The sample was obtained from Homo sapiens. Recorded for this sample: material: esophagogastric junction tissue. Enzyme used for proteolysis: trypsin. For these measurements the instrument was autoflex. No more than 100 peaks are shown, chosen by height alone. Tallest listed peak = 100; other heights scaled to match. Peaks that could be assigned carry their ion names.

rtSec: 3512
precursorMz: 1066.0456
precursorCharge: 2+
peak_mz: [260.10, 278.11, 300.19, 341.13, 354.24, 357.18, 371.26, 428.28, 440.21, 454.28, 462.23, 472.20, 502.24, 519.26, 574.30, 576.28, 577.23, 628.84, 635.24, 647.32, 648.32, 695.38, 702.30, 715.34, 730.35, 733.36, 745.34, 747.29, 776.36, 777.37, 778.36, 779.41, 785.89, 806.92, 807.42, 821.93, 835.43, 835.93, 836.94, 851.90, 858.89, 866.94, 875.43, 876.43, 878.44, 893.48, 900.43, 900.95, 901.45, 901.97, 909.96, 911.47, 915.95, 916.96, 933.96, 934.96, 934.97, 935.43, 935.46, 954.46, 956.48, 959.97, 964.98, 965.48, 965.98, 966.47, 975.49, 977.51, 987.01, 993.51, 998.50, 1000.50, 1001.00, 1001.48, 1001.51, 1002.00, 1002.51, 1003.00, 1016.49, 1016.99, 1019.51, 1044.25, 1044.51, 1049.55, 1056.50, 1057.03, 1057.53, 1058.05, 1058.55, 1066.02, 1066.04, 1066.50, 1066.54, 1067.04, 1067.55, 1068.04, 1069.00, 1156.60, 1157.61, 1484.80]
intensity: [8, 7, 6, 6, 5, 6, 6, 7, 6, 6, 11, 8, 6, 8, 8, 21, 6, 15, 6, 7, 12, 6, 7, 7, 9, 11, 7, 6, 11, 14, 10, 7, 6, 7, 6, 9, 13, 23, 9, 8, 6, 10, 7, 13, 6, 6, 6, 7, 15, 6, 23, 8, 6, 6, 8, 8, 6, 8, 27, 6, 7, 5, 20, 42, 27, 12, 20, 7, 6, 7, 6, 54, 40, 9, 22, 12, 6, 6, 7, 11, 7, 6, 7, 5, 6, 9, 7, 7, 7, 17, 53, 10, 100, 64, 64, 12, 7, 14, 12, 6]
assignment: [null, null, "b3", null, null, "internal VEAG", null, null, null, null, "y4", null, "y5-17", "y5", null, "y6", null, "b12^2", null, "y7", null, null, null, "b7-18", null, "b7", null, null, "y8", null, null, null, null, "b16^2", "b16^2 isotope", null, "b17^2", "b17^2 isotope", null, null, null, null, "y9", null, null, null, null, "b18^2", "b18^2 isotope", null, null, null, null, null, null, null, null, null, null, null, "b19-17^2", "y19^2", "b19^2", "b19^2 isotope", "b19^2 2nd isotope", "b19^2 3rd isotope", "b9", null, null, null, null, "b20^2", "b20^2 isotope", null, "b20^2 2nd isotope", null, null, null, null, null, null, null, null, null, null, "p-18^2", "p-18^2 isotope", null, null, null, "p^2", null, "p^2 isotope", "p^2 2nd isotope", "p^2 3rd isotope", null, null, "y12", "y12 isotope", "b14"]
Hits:
* VLSVC[+57.0215]SSNKPAIVEAGGMQAL	99%
Modifications: carbamidomethylation on C5 | Calculated monoisotopic mass: 2130.0813 Da | Precursor mass error: -2.2 ppm | Backbone bonds with an ion: 13 of 20 | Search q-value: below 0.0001 | Protein match: Catenin beta-1 (CTNNB1, P35222) | Residues: 346-366 | Species: Homo sapiens | Precursor neutral mass: 2130.077 Da | Termini: one end was not made by the enzyme